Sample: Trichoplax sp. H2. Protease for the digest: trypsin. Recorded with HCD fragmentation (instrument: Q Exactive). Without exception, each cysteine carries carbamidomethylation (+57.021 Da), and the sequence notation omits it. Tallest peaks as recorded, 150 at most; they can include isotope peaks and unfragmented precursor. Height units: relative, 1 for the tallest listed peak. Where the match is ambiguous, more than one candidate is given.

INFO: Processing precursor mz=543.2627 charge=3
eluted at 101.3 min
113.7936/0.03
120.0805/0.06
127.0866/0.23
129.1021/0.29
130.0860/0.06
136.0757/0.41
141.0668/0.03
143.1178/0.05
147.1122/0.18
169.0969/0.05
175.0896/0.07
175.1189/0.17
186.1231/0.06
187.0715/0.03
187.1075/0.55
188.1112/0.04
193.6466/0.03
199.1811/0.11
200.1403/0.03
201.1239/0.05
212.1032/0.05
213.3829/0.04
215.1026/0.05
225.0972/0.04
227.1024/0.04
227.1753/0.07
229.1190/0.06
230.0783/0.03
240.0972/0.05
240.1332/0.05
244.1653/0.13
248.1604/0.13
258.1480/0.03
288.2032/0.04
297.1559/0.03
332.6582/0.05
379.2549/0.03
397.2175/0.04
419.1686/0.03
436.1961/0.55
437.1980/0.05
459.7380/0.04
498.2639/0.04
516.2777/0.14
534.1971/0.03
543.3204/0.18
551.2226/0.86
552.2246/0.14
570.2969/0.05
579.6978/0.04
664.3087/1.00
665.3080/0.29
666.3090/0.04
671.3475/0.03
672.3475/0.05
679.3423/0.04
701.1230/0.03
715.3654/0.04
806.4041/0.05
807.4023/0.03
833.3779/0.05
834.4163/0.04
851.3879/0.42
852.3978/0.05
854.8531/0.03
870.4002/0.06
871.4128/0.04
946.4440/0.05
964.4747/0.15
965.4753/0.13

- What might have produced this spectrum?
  {"KGQTTYDGIIDCTR": 0.99}

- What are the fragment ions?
  136.0757 Y immonium, 169.0969 b_2-NH3, 175.1189 y_1, 186.1231 b_2, 199.1811 int. II-CO, 201.1239 int. ID-CO, 227.1753 int. II, 229.1190 int. ID, 297.1559 b_3-NH3, 332.6582 y_5++, 397.2175 b_4-H2O, 419.1686 y_3-NH3, 436.1961 y_3, 437.1980 y_3 isotope, 498.2639 b_5-H2O, 516.2777 b_5, 534.1971 y_4-NH3, 551.2226 y_4, 552.2246 y_4 isotope, 664.3087 y_5, 665.3080 y_5 isotope, 666.3090 y_5 2nd isotope, 679.3423 b_6, 833.3779 b_8-H2O, 834.4163 y_7, 851.3879 b_8, 852.3978 b_8 isotope, 964.4747 b_9, 965.4753 b_9 isotope

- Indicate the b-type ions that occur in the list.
  b2, b5, b6, b8 and b9.

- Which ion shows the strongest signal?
  Ion y_5 is the peak at m/z 664.3087: the last 5 residues (IDCTR), charge 1+.

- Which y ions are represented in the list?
  y1, y3, y4, y5 and y7.

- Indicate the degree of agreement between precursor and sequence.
  Error -0.6 ppm vs. calculated m/z 543.2630.